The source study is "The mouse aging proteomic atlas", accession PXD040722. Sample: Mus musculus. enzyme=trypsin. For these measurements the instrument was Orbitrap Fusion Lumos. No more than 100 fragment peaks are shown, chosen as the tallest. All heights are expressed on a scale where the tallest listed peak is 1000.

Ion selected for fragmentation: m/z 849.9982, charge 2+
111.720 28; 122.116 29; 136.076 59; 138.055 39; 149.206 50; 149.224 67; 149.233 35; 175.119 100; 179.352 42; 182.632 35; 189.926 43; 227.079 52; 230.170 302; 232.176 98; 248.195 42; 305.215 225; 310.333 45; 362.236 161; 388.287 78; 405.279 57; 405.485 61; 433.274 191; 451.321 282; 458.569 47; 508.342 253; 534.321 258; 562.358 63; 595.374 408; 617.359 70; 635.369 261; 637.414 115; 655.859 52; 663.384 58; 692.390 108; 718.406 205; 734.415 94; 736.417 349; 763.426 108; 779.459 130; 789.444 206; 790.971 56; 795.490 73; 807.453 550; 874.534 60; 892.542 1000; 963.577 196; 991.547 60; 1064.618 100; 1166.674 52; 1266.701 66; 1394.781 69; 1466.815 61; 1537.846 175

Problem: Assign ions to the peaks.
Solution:
m/z 451.321: y1 +K(tmtpro)
m/z 508.342: y2 +G
m/z 595.374: y3 +S
m/z 795.490: y5 +SL
m/z 892.542: y6 +P
m/z 963.577: y7 +A
m/z 1064.618: y8 +T
m/z 362.236: b1 +(tmtpro)-G
m/z 433.274: b2 +A
m/z 534.321: b3 +T
m/z 635.369: b4 +T
m/z 736.417: b5 +T
m/z 807.453: b6 +A
m/z 991.547: b8 +PS
m/z 874.534: y6-H2O
m/z 617.359: b4-H2O
m/z 718.406: b5-H2O
m/z 789.444: b6-H2O
m/z 405.279: a2
m/z 779.459: a6
m/z 305.215: intact tag

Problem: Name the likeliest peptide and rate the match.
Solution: (tmtpro)-GATTTAPSLSGK(tmtpro)
How sure: very high, 99%

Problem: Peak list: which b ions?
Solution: b1, b2, b3, b4, b5, b6 and b8.

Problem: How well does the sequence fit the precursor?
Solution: The calculated m/z comes out at 849.9977, for an error of +0.6 ppm.

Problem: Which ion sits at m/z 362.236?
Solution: m/z: 362.236 | Ion: b1 | Description: the first residue (G), charge 1+

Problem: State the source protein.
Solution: Catenin beta-1 (Ctnnb1, Q02248), residues 38 to 49.